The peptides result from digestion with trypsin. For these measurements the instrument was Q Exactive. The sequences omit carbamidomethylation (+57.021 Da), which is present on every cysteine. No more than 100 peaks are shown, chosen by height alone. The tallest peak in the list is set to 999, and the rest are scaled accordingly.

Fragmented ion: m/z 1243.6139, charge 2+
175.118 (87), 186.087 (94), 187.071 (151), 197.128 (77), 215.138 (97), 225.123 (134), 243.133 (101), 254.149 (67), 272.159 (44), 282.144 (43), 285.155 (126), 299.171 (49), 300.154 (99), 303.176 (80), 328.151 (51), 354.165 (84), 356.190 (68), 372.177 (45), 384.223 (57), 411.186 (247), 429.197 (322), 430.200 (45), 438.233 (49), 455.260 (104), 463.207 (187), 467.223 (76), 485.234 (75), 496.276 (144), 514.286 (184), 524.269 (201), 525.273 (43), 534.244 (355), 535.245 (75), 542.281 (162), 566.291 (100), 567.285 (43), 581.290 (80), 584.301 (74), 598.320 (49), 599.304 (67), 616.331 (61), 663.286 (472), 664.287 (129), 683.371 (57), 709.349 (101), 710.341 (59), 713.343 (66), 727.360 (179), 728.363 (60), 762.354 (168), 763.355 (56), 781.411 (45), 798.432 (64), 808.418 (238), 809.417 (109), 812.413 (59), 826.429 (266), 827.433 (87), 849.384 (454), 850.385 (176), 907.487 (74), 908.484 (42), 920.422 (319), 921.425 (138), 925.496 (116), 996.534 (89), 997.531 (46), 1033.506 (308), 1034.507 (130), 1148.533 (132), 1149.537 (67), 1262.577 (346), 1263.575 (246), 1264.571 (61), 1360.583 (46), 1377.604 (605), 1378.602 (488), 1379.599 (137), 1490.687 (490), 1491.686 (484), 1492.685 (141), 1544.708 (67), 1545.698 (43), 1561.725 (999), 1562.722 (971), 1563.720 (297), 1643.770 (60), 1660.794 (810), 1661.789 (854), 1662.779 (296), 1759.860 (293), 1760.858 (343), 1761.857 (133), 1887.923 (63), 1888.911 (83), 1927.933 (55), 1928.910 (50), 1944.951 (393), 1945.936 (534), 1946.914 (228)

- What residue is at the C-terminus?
  Arginine, symbol R.

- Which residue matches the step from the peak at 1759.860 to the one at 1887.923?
  The distance between the peaks is 128.063, which fits the residue mass of glutamine (Q), 128.059.

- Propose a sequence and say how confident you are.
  {"EIEGIGQVVALDNDLASVEACQR": "99%"}

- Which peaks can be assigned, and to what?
  1561.725  y14
1562.722  y14 isotope
1661.789  y15 isotope
1660.794  y15
1377.604  y12
1490.687  y13
1378.602  y12 isotope
1491.686  y13 isotope
663.286  y5
849.384  y7
1944.951  y18
534.244  y4
1262.577  y11
1760.858  y16 isotope
429.197  b4
920.422  y8
1033.506  y9
1563.720  y14 2nd isotope
1662.779  y15 2nd isotope
1759.860  y16
826.429  b8
411.186  b4-H2O
1263.575  y11 isotope
808.418  b8-H2O
524.269  b5-H2O
463.207  y3
514.286  a5
727.360  b7
850.385  y7 isotope
762.354  y6
542.281  b5
187.071  internal EG
1492.685  y13 2nd isotope
921.425  y8 isotope
1379.599  y12 2nd isotope
225.123  b2-H2O
1761.857  y16 2nd isotope
1148.533  y10
1034.507  y9 isotope
664.287  y5 isotope
285.155  internal GQV
925.496  b9
809.417  b8-H2O isotope
709.349  b7-H2O
243.133  b2
300.154  internal IEG
215.138  a2
186.087  internal GQ
996.534  b10
827.433  b8 isotope
175.118  y1
354.165  b3-H2O
1888.911  y17 isotope
581.290  b6-H2O
303.176  y2
535.245  y4 isotope
907.487  b9-H2O
356.190  internal GIGQ
599.304  b6
1149.537  y10 isotope
1544.708  y14-NH3
254.149  internal LAS-H2O
798.432  a8
1887.923  y17
1264.571  y11 2nd isotope
1643.770  y15-NH3
728.363  b7 isotope
384.223  internal GQVV
763.355  y6 isotope
299.171  internal IGQ
1360.583  y12-NH3
997.531  b10 isotope
372.177  b3
430.200  b4 isotope
272.159  internal LAS
525.273  b5-H2O isotope
282.144  internal IEG-H2O
908.484  b9-H2O isotope